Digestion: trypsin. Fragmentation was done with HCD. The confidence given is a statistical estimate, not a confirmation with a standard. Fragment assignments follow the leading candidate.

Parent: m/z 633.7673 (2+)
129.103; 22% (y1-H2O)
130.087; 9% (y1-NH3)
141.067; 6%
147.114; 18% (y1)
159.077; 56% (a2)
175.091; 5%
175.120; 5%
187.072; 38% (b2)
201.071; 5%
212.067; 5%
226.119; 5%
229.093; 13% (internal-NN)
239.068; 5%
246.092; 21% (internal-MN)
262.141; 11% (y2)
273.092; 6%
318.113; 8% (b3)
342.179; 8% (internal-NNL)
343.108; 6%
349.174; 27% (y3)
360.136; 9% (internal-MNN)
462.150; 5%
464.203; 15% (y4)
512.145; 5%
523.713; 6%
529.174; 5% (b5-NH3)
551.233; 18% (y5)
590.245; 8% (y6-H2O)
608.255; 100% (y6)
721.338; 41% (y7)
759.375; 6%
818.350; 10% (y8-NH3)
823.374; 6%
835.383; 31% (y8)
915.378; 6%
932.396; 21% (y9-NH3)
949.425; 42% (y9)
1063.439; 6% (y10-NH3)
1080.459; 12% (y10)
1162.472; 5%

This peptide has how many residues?
It contains 12 residues.

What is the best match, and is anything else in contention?
1. DAMNNLGSDSDK	firm

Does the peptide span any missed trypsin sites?
No.

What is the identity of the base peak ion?
m/z 608.255, ion y6, the last 6 residues (GSDSDK), charge 1+.

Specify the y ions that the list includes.
y1, y2, y3, y4, y5, y6, y7, y8, y9 and y10.

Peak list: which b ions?
b2 and b3.